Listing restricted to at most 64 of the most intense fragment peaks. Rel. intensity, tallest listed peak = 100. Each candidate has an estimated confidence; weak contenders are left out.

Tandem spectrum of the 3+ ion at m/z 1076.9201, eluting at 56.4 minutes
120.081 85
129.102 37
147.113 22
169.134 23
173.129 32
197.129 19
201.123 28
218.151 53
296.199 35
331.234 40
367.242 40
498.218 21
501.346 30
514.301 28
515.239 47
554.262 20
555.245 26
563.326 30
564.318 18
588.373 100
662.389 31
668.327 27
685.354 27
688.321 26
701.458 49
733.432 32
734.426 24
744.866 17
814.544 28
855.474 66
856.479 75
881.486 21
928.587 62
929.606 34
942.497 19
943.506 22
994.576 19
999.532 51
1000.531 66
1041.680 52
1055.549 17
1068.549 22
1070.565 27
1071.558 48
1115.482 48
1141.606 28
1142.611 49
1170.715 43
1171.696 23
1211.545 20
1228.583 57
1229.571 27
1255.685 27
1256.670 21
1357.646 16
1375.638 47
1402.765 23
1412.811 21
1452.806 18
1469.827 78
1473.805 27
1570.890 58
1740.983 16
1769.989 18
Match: SLENAGIEDADIFIAVTGNQEINLISGLIAK
Confidence: very likely
Modifications: none; Chemical formula: C142H234N36O49; Matched intensity: 53%; Bond coverage: 20 of 30; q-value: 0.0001; From protein: Trk system potassium uptake protein A (trkA, Q6LWV5); Residues: 57-87
Ions assigned: imm(F) = 120.081, y1-H2O = 129.102, y1 = 147.113, a2 = 173.129, b2 = 201.123, y2 = 218.151, y3 = 331.234, b5-NH3 = 498.218, y5 = 501.346, b5 = 515.239, b6-H2O = 554.262, b6-NH3 = 555.245, y6 = 588.373, b7-NH3 = 668.327, b7 = 685.354, y7 = 701.458, y8 = 814.544, y9 = 928.587, y10 = 1041.680, b11 = 1115.482, y11 = 1170.715, b12-NH3 = 1211.545, b12 = 1228.583, b13-H2O = 1357.646, b13 = 1375.638, y13 = 1412.811, y14-NH3 = 1452.806, y14 = 1469.827, y15 = 1570.890, y17 = 1740.983
Probable co-eluting peptide: QAAIPVVAFIAAGSPPMILER, charge 2, m/z 1076.11; its peaks: y7 = 855.474, y9 = 999.532, y10 = 1070.565, y11 = 1141.606

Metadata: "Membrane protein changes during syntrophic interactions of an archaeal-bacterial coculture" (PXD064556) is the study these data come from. Species in the dataset: Nitratidesulfovibrio vulgaris str. Hildenborough and Methanococcus maripaludis S2. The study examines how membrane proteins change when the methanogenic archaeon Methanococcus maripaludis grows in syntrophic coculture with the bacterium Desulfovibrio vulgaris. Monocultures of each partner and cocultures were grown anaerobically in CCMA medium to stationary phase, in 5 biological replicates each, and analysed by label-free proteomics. The sample: treatment: monoculture; material: whole cells; medium: CCMA medium, anaerobic, 37 °C; time: stationary phase. Proteolysis: trypsin. MS/MS on Orbitrap Exploris 480, fragmentation by HCD.